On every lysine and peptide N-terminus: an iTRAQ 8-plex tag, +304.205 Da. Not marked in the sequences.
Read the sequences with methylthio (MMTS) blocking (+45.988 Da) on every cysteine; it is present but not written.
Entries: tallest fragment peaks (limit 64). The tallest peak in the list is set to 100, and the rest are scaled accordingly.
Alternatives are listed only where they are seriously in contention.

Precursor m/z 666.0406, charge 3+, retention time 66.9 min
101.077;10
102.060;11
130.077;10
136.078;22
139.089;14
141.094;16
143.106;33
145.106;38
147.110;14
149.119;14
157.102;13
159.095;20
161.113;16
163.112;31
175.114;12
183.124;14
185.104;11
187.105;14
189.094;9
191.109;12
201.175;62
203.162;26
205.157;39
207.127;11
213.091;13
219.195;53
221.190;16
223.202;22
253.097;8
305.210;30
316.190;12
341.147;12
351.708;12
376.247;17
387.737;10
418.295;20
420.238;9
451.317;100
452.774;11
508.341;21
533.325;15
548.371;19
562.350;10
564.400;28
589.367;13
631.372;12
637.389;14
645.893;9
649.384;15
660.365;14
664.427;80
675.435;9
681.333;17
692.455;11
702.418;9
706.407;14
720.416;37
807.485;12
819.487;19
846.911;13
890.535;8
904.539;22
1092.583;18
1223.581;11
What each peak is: tag ion at 305.210, internal PDQ at 341.147, y1 at 451.317, y5(2+) at 452.774, b3 at 562.350, y2 at 564.400, b4-18 at 631.372, b4 at 649.384, prec-17(3+) at 660.365, y3-17 at 675.435, y3 at 692.455, b5 at 720.416, y4 at 807.485, b6 at 819.487, y5 at 904.539, b9 at 1092.583
Match: GSISAVASDPDQLK
Estimated probability: 0.99
Modifications: only the fixed ones
Chemical formula: C72[13C]14H146N22[15N]2O29
Calculated mass: 1995.1098 Da
Cleavages seen: 9 of 13
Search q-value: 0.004
Specificity: one end was not made by the enzyme
Order not shown by the fragments: G1-I3, A7-D9

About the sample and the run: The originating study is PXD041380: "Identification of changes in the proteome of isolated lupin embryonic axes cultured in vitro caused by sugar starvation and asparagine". Species listed for the study: Lupinus albus and Lupinus mutabilis. The study asks how sugar starvation and asparagine feeding change the proteome of lupin embryonic axes, with a focus on lipid breakdown, peroxisomes and autophagy. Embryonic axes of white lupin and Andean lupin were isolated from imbibed seeds and cultured for 96 h in the dark on Heller medium with or without 60 mM sucrose, each with or without 35 mM asparagine. Proteins were compared by multiplexed iTRAQ labelling in three independent experiments. Experimental condition: material: embryonic axes; time: 96 h in vitro culture; medium: Heller medium. Cleaved with trypsin. Which instrument? Q Exactive.